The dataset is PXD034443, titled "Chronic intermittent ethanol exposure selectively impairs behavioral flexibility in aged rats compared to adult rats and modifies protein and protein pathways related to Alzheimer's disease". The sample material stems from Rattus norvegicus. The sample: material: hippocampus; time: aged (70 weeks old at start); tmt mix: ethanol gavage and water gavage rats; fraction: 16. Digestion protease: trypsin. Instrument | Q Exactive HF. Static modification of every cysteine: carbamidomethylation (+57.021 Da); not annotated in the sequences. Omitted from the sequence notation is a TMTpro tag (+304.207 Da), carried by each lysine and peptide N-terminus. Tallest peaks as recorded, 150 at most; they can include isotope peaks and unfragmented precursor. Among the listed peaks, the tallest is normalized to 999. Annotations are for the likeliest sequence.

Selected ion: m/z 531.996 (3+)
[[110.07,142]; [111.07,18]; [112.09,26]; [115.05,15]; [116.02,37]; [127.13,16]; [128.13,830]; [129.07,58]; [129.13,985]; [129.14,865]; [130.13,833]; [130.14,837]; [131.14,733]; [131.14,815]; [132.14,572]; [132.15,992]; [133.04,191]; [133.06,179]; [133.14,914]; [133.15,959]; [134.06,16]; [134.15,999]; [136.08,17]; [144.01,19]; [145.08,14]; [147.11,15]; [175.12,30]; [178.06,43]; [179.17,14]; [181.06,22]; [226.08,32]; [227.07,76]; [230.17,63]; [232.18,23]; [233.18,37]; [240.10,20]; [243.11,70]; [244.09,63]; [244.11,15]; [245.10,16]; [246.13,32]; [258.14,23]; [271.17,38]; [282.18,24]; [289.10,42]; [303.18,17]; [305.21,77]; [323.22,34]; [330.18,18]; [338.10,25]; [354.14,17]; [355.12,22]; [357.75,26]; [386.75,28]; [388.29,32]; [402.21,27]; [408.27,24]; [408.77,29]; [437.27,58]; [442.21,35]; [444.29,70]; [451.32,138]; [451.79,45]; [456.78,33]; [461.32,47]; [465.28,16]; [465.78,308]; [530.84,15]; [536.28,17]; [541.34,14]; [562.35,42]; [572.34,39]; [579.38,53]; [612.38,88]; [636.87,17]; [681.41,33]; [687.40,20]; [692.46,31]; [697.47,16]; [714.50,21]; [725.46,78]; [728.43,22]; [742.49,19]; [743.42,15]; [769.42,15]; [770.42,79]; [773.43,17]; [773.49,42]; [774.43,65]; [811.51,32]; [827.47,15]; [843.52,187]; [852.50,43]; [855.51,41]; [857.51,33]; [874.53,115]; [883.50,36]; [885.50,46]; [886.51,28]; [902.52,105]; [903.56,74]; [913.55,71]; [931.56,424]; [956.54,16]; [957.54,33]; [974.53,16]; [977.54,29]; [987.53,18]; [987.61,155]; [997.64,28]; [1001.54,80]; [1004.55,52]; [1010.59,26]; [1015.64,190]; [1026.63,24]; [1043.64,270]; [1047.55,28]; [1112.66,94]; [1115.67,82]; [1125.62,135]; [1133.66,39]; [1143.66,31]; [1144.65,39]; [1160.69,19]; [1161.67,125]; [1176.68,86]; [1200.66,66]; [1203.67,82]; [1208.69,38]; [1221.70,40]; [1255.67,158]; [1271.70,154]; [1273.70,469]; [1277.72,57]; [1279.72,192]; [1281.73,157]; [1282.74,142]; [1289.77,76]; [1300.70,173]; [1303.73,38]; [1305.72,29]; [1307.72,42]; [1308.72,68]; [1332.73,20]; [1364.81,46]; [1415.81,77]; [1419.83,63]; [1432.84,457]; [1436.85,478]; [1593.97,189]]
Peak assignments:
- 451.32: y1+ +K
- 579.38: y2+ +Q
- 692.46: y3+ +I
- 852.50: y4+ +C
- 1133.66: y7+ +PAL
- 461.32: b1+ +R
- 742.49: b4+ +PAL
- 902.52: b5+ +C
- 1143.66: b7+ +IQ
- 572.34: b7++
- 562.35: y2-NH3+
- 541.34: b2-NH3+
- 271.17: b2-NH3++
- 612.38: b3-NH3+
- 725.46: b4-NH3+
- 885.50: b5-NH3+
- 714.50: a4+
- 874.53: a5+
- 1115.67: a7+
- 1593.97: parent+
- 112.09: Imm-R-NH3
- 133.04: Imm-C(cam)
- 305.21: tag ion
- 127.13: tag reporter
- 128.13: tag reporter
- 129.13: tag reporter
- 129.14: tag reporter
- 130.13: tag reporter
- 130.14: tag reporter
- 131.14: tag reporter
- 131.14: tag reporter
- 132.14: tag reporter
- 132.15: tag reporter
- 133.14: tag reporter
- 133.15: tag reporter
- 134.15: tag reporter
Matches: {"RPALCIQK": "90%"}
PTMs: only the fixed ones
Calculated monoisotopic mass: 1592.9682 Da
Intensity explained: 60%
Bonds covered: 5 of 7
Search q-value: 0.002
Observed mass: 1592.966 Da
Stretches of unproven order: P2-L4